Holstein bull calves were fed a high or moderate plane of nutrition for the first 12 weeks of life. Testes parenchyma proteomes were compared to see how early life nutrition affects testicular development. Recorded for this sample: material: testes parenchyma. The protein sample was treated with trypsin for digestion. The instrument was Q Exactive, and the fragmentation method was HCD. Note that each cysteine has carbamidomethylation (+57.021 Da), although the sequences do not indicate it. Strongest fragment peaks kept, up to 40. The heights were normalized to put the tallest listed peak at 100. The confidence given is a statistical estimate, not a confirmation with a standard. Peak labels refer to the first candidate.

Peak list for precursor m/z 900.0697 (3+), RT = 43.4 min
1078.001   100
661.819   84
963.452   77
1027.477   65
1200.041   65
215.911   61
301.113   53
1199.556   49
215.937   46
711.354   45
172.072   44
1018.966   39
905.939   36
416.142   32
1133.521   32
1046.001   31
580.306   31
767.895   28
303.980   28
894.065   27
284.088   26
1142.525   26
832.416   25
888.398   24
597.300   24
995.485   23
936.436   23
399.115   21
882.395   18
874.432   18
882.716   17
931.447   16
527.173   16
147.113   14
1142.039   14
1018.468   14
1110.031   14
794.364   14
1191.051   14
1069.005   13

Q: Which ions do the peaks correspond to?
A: 147.113: y1, 172.072: b2, 284.088: b3-NH3, 301.113: b3, 399.115: b4-NH3, 416.142: b4, 527.173: b5-NH3, 580.306: y5, 597.300: y11^2, 661.819: y12^2, 711.354: y13^2, 767.895: y14^2, 832.416: y15^2, 894.065: prec-H2O^3, 905.939: y16^2, 931.447: y17-CH4SO^2, 936.436: y9, 963.452: y17^2, 995.485: y18-CH4SO^2, 1018.468: y18-H2O^2, 1018.966: y18-NH3^2, 1027.477: y18^2, 1046.001: y19-CH4SO^2, 1069.005: y19-H2O^2, 1078.001: y19^2, 1110.031: y20-CH4SO^2, 1133.521: y20-NH3^2, 1142.039: y20^2, 1191.051: y21-NH3^2, 1199.556: y21^2

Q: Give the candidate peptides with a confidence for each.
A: NGEDQTQDM[+15.9949]ELVETRPSGDGTFQK
Assignment confidence: 99%

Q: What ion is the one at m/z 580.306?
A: The identity of the m/z 580.306 peak is y5: the last 5 residues (GTFQK), charge 1+.